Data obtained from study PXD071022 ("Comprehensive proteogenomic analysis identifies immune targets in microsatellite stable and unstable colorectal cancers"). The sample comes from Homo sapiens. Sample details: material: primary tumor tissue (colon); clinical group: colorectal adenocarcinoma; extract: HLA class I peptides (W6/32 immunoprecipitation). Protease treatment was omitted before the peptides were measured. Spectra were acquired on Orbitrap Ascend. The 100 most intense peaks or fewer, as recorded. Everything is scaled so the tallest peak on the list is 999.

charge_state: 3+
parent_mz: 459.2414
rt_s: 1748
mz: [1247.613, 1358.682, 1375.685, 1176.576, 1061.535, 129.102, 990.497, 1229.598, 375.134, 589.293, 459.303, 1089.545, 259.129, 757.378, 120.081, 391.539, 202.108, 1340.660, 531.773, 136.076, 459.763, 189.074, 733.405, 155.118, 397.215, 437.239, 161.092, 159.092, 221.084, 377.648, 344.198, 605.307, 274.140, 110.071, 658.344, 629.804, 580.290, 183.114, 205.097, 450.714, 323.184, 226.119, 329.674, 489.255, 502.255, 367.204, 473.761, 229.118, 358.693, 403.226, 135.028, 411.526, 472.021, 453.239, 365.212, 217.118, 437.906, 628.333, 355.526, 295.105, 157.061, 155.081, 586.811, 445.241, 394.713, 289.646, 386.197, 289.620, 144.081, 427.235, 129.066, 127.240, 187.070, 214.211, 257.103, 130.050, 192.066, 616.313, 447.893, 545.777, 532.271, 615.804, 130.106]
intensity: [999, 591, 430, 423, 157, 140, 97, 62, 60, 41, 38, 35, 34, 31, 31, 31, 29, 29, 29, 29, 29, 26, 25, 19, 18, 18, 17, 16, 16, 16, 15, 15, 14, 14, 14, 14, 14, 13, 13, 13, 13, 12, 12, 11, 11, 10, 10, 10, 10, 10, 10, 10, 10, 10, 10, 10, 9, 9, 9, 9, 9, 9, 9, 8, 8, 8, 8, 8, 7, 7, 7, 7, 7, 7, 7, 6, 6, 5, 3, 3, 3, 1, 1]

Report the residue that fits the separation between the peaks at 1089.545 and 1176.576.
A gap of 87.031 fits serine (S), residue mass 87.032.

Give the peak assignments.
205.097 y(1) +W, 489.255 y(3) +QR, 323.184 y(4)++ +R, 437.239 y(6)++ +VE, 1089.545 y(8) +SE, 1176.576 y(9) +S, 1247.613 y(10) +A, 628.333 y(4)-NH3, 757.378 y(5)-NH3, 1229.598 y(10)-H2O, 183.114 b(2)-NH3, 453.239 parent-H2O+++, 229.118 int. EV, 159.092 W immonium

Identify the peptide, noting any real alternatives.
KASSEVERQRW
Conf.: 99%

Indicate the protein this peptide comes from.
Oxysterol-binding protein 1 (OSBP, P22059), residues 162 to 172.

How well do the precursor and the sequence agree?
Error +1.4 ppm vs. calculated m/z 459.2407.